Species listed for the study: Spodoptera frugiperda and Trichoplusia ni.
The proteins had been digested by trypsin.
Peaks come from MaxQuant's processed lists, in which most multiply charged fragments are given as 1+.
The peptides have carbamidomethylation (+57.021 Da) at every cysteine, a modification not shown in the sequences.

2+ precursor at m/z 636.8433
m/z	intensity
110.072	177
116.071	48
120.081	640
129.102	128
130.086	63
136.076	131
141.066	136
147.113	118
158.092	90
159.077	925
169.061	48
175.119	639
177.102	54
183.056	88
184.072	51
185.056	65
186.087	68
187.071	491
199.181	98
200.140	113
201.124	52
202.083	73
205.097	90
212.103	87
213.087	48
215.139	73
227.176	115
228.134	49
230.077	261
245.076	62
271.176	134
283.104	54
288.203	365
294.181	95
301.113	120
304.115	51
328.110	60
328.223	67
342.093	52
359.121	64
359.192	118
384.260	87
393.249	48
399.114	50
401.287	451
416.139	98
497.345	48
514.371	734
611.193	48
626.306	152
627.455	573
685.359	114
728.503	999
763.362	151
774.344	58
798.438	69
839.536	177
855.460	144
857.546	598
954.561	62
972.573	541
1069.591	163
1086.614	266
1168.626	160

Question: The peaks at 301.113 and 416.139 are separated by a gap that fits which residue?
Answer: The two peaks differ by 115.026; this matches aspartate (D), residue mass 115.027.

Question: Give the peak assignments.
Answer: y6 at 728.503, a2 at 159.077, y4 at 514.371, y1 at 175.119, y7 at 857.546, y5 at 627.455, y8 at 972.573, b2 at 187.071, y3 at 401.287, y2 at 288.203, y9 at 1086.614, internal-ND at 230.077, y7-H2O at 839.536, y9-NH3 at 1069.591, y2-NH3 at 271.176, b3 at 301.113, internal-IL at 227.176, internal-IL-CO at 199.181, b4 at 416.139, y1-NH3 at 158.092, y3-NH3 at 384.260, internal-TI at 215.139, internal-ND-CO at 202.083, internal-AN at 186.087, internal-TIL at 328.223, internal-NDE at 359.121, internal-DE at 245.076, y8-H2O at 954.561, b3-H2O at 283.104, b4-NH3 at 399.114, y4-NH3 at 497.345, b2-H2O at 169.061

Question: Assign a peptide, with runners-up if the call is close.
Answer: DANDETILLLR
Match confidence: near certain, 99%
Lower-ranked matches: none

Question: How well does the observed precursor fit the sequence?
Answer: The deviation from the calculated m/z of 636.8433 is -0.1 ppm.

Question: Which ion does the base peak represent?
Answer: The identity of the m/z 728.503 peak is y6: the last 6 residues (TILLLR), charge 1+.